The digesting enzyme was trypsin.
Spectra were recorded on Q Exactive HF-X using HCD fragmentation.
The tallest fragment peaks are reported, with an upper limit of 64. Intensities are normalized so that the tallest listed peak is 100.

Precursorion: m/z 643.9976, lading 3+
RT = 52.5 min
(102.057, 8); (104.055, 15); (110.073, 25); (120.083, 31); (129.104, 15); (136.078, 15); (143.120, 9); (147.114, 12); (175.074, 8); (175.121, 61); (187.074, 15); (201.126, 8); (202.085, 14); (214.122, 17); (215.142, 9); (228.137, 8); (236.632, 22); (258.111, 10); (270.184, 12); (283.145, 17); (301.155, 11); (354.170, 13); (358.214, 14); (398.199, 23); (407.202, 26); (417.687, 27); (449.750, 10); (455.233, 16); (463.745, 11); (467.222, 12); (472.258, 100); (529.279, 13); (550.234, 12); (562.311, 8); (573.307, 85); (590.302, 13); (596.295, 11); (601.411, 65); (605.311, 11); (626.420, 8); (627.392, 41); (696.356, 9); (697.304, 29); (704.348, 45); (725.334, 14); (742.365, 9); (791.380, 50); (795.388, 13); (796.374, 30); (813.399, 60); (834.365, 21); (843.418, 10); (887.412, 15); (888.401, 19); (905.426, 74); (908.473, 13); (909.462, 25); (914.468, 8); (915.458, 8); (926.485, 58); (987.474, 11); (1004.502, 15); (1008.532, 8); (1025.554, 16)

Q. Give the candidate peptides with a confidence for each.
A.
  QFSHLEAIVNSMTPAER	99%

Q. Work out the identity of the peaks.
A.
| m/z | ion |
|---|---|
| 102.06 | immonium E |
| 104.06 | immonium M |
| 110.07 | immonium H |
| 120.08 | immonium F |
| 175.12 | y1 |
| 202.09 | internal-NS |
| 214.12 | internal-VN |
| 236.63 | y4²⁺ |
| 283.15 | internal-VNS-H2O |
| 301.16 | internal-VNS |
| 398.20 | b7-H2O²⁺ |
| 407.20 | b7²⁺ |
| 455.23 | y4-NH3 |
| 463.75 | b8²⁺ |
| 472.26 | y4 |
| 573.31 | y5 |
| 596.30 | b5-NH3 |
| 605.31 | b11-NH3²⁺ |
| 704.35 | y6 |
| 725.33 | b6-NH3 |
| 742.37 | b6 |
| 791.38 | y7 |
| 795.39 | b7-H2O |
| 796.37 | b7-NH3 |
| 813.40 | b7 |
| 887.41 | y8-H2O |
| 888.40 | y8-NH3 |
| 905.43 | y8 |
| 908.47 | b8-H2O |
| 909.46 | b8-NH3 |
| 926.49 | b8 |
| 987.47 | y9-NH3 |
| 1004.50 | y9 |
| 1008.53 | b9-NH3 |
| 1025.55 | b9 |